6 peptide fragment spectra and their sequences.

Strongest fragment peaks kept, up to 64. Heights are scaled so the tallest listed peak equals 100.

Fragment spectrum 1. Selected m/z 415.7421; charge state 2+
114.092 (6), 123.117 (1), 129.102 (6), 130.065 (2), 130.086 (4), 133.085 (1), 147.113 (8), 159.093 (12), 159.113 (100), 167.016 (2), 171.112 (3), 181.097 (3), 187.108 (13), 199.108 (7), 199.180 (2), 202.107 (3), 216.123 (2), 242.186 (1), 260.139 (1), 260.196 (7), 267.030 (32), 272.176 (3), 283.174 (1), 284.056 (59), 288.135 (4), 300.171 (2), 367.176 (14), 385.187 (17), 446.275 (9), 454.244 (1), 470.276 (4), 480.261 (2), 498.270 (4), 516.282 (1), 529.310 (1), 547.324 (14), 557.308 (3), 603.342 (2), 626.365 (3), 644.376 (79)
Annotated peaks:
  147.11 y1
  260.20 y2
  446.28 y3
  547.32 y4
  644.38 y5
  187.11 b2
  129.10 y1-18
  130.09 y1-17
  242.19 y2-18
  529.31 y4-18
  626.37 y5-18
  159.11 a2
  171.11 int PT-28
  181.10 int PT-18
  199.11 int PT
  260.14 int TW-28
  272.18 int WL-28
  288.14 int TW
  300.17 int WL
  367.18 int PTW-18
  385.19 int PTW
  498.27 int PTWL
  159.09 Imm-W
Hits:
* SVPTWLK	highly likely

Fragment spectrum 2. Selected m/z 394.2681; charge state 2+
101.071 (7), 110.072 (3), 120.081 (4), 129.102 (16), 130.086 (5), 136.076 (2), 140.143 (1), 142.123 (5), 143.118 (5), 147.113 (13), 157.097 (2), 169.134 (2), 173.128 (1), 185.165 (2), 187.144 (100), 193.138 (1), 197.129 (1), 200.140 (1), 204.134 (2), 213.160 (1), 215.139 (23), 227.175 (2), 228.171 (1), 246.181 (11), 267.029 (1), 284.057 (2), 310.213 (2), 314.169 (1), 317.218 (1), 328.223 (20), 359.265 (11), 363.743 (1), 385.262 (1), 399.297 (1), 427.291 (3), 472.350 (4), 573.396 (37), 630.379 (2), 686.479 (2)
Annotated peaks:
  147.11 y1
  246.18 y2
  359.27 y3
  472.35 y4
  573.40 y5
  686.48 y6
  215.14 b2
  129.10 y1-18
  130.09 y1-17
  228.17 y2-18
  197.13 b2-18
  187.14 a2
  385.26 precursor-18^2+
  185.17 int LV-28
  213.16 int LV
  227.18 int IL
  310.21 int ITI-18
  328.22 int ITI
  427.29 int TILV
Hits:
* TITILVK	highly likely

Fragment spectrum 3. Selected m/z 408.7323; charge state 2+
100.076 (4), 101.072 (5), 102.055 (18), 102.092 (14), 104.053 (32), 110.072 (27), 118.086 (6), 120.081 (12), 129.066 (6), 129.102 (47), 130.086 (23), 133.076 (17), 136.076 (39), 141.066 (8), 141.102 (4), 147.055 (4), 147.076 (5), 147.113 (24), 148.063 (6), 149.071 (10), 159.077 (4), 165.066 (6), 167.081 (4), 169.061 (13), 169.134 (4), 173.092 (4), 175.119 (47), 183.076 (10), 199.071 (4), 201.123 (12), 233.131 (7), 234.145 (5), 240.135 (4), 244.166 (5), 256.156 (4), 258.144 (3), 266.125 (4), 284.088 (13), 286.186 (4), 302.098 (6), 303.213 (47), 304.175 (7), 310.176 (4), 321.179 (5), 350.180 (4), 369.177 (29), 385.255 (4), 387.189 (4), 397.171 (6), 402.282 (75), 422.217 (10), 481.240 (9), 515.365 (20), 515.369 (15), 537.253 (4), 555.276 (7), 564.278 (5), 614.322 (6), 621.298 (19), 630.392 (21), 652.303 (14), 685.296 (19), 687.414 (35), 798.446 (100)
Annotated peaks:
  175.12 y1
  303.21 y2
  402.28 y3
  515.37 y4
  630.39 y5
  687.41 y6
  302.10 b3
  286.19 y2-17
  385.26 y3-17
  169.06 b2-18
  284.09 b3-18
  397.17 b4-18
  102.06 a1
  159.08 a2
Hits:
* EGDIVKR	highly likely

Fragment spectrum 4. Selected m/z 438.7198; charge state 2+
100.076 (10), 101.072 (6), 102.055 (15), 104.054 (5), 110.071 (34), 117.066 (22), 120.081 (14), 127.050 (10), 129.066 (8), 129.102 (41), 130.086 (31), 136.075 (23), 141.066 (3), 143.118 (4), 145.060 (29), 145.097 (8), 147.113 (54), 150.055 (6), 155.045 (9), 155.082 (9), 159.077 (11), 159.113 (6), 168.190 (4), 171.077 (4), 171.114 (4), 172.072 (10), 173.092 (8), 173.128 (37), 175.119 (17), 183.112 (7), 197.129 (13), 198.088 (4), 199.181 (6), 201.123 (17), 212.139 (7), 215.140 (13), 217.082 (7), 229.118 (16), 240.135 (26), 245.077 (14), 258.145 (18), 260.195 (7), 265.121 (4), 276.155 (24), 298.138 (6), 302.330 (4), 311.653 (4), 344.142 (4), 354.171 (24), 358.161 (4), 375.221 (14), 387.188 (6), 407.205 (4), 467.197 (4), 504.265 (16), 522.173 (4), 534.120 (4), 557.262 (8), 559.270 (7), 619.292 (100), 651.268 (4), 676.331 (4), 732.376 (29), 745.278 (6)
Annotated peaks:
  147.11 y1
  276.16 y2
  375.22 y3
  504.27 y4
  619.29 y5
  732.38 y6
  145.06 b2
  258.15 b3
  129.10 y1-18
  130.09 y1-17
  127.05 b2-18
  240.14 b3-18
  117.07 a2
  173.13 int SI-28
  183.11 int SI-18
  201.12 int SI
  217.08 int DE-28
  229.12 int ID
  245.08 int DE
  344.14 int DEV
  358.16 int IDE
  102.06 Imm-E
Hits:
* GSIDEVEK	highly likely

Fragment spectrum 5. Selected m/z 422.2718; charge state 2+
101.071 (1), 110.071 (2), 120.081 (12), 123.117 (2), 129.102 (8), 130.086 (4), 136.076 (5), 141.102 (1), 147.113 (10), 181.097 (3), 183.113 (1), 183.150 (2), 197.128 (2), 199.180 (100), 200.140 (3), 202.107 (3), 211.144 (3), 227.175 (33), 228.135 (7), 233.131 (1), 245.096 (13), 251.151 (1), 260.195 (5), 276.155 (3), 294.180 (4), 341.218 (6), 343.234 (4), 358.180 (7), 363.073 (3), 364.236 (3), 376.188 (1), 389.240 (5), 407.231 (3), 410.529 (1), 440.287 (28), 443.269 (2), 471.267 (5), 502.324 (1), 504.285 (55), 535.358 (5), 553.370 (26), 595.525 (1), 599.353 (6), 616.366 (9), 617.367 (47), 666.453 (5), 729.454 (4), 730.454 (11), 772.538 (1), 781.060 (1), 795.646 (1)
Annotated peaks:
  147.11 y1
  260.20 y2
  407.23 y3
  504.29 y4
  617.37 y5
  730.45 y6
  227.18 b2
  129.10 y1-18
  130.09 y1-17
  343.23 y3-64
  440.29 y4-64
  553.37 y5-64
  666.45 y6-64
  199.18 a2
  183.15 int LP-28
  211.14 int LP
  245.10 int PM(ox)
  358.18 int LPM(ox)
  471.27 int ILPM(ox)
Hits:
* IILPM(ox)IK	almost certain

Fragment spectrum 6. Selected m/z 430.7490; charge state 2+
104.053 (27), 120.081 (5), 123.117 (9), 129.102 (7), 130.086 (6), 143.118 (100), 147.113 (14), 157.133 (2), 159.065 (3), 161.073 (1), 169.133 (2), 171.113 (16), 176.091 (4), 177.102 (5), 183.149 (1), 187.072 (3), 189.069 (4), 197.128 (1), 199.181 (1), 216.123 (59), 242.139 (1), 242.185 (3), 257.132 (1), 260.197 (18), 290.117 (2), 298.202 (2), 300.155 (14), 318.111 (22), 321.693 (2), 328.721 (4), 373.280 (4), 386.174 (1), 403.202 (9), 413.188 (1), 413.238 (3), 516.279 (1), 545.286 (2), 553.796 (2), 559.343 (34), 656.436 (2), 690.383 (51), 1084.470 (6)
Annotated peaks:
  147.11 y1
  260.20 y2
  373.28 y3
  559.34 y5
  690.38 y6
  171.11 b2
  129.10 y1-18
  130.09 y1-17
  242.19 y2-18
  143.12 a2
  161.07 int MG-28
  187.07 int GE
  189.07 int MG
  300.16 int GEI
  318.11 int MGE
  413.24 int GEII
  104.05 Imm-M
Hits:
* GLMGEIIK	highly likely

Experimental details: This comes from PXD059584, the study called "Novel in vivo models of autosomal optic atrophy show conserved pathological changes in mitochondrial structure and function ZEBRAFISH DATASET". Sample species: Danio rerio. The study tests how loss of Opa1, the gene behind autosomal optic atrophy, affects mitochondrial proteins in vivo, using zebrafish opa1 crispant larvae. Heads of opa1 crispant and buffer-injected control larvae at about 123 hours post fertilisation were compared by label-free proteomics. Sample details: material: larval heads. Protease for the digest: trypsin. Data were collected on Q Exactive. Fragments with a clear isotope pattern were recalculated as singly charged ions.